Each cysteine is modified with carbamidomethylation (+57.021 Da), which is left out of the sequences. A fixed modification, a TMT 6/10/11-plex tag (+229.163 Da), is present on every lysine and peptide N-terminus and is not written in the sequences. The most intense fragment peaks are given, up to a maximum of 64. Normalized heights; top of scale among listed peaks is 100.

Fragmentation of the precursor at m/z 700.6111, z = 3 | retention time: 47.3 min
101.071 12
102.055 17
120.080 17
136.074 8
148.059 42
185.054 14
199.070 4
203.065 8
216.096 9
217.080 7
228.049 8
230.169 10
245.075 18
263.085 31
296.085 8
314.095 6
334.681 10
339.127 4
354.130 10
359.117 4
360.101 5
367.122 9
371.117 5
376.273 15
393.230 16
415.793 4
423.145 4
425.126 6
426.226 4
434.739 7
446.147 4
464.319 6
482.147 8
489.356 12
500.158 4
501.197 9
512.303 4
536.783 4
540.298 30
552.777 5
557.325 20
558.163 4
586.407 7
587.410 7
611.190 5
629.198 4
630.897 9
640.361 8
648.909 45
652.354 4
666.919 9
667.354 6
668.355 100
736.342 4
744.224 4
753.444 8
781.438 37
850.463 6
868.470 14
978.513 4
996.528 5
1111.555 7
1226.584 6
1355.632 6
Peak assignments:
148.059  y1+
263.085  y2+
393.230  b1+
540.298  b2+
668.355  b3+
781.438  b4+
868.470  b5+
996.528  b6+
1111.555  b7+
1226.584  b8+
1355.632  b9+
245.075  y2-H2O+
850.463  b5-H2O+
978.513  b6-H2O+
512.303  a2+
640.361  a3+
753.444  a4+
216.096  int SQ
359.117  int QDD
360.101  int DDE
446.147  int SQDD
101.071  Q immonium
102.055  E immonium
120.080  F immonium
136.074  Y immonium
230.169  whole tag
Putative peptide: YFQISQDDEES[Phospho]DADE, 99%
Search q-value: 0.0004; Taxon: Danio rerio; Order not shown by the fragments: E10-A13

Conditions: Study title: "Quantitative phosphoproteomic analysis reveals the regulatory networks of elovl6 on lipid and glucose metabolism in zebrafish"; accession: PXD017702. Origin (species): Danio rerio. The sample: material: liver; extract: IMAC phosphopeptide enrichment; tmt mix: wild type and elovl6 knockout livers. Digestion was done with trypsin. Note that the data were acquired on Q Exactive Plus with HCD fragmentation.